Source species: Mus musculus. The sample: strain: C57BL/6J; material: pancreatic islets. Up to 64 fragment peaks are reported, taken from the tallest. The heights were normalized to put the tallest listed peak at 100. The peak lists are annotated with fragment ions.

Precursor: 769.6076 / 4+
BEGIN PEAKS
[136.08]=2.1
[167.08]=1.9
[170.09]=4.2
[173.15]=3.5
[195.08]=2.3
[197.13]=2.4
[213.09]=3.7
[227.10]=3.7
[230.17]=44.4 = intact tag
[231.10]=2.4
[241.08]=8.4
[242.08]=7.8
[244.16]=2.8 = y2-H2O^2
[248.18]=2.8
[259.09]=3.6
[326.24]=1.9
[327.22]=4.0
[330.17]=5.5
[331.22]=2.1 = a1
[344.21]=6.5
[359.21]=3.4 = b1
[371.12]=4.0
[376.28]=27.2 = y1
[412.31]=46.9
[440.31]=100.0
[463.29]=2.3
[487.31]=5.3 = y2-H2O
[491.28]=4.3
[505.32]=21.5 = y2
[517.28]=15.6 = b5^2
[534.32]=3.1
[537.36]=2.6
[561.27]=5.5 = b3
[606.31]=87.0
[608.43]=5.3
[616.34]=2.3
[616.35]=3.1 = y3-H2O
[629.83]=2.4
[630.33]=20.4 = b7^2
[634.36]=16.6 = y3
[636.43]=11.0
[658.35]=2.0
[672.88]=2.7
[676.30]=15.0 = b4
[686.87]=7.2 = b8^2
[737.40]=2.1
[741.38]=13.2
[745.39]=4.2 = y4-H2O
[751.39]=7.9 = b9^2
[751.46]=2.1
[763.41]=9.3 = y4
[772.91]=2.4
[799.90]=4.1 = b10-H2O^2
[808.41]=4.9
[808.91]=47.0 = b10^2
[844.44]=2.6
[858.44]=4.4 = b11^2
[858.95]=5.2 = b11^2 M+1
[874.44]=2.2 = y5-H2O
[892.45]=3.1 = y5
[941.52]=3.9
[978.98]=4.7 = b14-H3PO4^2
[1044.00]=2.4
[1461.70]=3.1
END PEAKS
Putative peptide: (+229.16)-ESDDK(+229.16)PEIEDVGS(+79.97)DEEEEEK(+229.16)
ID confidence: near certain
Modifications: a TMT 6/10/11-plex tag on the N-terminus, a TMT 6/10/11-plex tag on K5, phosphorylation on S13 and a TMT 6/10/11-plex tag on K20 | Mass error: +2.1 ppm | Backbone bonds with an ion: 14 of 19 | Source protein: Heat shock protein HSP 90-alpha (Hsp90aa1, P07901) | Taxon: Mus musculus | Precursor neutral mass: 3074.401 Da | Order not shown by the fragments: S2-D3, P6-E7, G12-E15